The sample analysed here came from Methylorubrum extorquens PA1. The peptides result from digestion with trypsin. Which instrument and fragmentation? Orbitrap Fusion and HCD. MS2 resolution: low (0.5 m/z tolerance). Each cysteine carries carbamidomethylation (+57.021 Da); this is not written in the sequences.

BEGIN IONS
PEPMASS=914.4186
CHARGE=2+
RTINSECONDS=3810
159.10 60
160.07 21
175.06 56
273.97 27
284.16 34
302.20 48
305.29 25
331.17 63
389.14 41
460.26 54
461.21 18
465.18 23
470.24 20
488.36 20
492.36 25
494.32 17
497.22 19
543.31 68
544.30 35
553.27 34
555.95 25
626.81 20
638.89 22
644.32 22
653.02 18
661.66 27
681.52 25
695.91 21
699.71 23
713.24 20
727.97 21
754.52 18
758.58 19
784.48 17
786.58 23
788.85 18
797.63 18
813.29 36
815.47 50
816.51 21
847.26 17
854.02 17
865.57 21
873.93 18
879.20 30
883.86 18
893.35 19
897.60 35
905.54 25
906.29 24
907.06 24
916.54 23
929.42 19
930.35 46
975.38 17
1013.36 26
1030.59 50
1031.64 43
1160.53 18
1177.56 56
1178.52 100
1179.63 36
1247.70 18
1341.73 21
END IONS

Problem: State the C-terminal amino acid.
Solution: R, that is, arginine.

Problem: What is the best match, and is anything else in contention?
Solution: VSDWYFTNGNTPDGVR (confidence 99%)

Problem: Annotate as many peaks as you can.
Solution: 175.06 = y1 | 331.17 = y3 | 543.31 = y5 | 644.32 = y6 | 758.58 = y7 | 815.47 = y8 | 929.42 = y9 | 465.18 = y9²⁺ | 1030.59 = y10 | 1177.56 = y11 | 302.20 = b3 | 488.36 = b4 | 1013.36 = b8 | 1160.53 = y11-NH3 | 284.16 = b3-H2O | 470.24 = b4-H2O | 460.26 = a4 | 273.97 = y2 or a3 | 905.54 = precursor-H2O²⁺ | 816.51 = y8 iso1